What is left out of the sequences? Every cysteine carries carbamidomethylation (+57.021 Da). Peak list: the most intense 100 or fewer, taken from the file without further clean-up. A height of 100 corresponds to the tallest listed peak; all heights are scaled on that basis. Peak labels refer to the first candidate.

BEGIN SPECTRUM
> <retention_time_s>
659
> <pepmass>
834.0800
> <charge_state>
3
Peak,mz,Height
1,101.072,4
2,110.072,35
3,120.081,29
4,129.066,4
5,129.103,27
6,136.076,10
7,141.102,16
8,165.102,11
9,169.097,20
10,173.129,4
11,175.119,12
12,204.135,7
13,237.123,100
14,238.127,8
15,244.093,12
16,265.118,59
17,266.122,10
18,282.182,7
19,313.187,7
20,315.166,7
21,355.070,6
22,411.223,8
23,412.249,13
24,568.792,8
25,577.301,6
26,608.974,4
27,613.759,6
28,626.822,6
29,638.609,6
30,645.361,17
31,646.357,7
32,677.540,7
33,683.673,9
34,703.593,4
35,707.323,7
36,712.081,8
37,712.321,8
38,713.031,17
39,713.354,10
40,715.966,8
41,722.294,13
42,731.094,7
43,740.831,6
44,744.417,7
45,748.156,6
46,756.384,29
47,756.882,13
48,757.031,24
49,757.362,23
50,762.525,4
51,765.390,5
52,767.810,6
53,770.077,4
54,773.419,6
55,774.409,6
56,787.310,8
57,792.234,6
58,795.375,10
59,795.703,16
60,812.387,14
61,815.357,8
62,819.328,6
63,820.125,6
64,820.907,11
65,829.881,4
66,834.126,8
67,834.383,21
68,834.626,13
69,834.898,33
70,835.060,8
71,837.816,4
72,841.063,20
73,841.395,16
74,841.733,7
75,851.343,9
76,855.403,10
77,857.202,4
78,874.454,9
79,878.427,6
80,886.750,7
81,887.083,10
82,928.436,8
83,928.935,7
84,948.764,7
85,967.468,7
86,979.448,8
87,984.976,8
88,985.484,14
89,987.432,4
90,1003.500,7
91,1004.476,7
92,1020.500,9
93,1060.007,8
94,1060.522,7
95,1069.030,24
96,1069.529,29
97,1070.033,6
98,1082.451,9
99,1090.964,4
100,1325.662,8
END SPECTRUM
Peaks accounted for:
- 204.135: y_2
- 773.419: y_8
- 874.454: y_9
- 1003.500: y_10
- 1325.662: y_13
- 756.384: y_15(2+)
- 984.976: y_19(2+)
- 1069.030: y_21(2+)
- 265.118: b_2
- 645.361: b_6
- 774.409: b_7
- 1060.522: b_10
- 928.436: b_18(2+)
- 1020.500: b_20(2+)
- 129.103: y_1-H2O
- 315.166: y_3-H2O
- 985.484: y_10-H2O
- 1060.007: y_21-H2O(2+)
- 855.403: b_16-H2O(2+)
- 237.123: a_2
- 244.093: int ADG
- 282.182: int PAL
- 313.187: int PSK
- 411.223: int PALE
- 101.072: immonium Q
- 110.072: immonium H
- 136.076: immonium Y
- 238.127: a_2 isotope
- 266.122: b_2 isotope
- 756.882: y_15(2+) isotope
- 928.935: b_18(2+) isotope
- 1069.529: y_21(2+) isotope
- 1070.033: y_21(2+) 2nd isotope
Putative IDs:
#1 TYVPALEQSADGHKETGAPSKEGK | almost certain, 99%
Theoretical neutral mass: 2499.2241 Da | Mass error: -2.4 ppm | Protein match: RNA-binding protein 10 (RBM10, P98175) | Protein's organism: Homo sapiens | Stretches of unproven order: T1-Y2, P4-A5, Q8-S9, G12-K14, G17-A18, P19-S20, K21-E22, G23-K24

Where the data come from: The sample is from Homo sapiens. The sample: strain: HUVEC (primary human umbilical vein endothelial cells); material: endothelial cells; treatment: interleukin 1-beta; extract: nuclear protein fraction; method: label-free DDA, Q Exactive. The sample was digested using trypsin. Acquired with HCD fragmentation.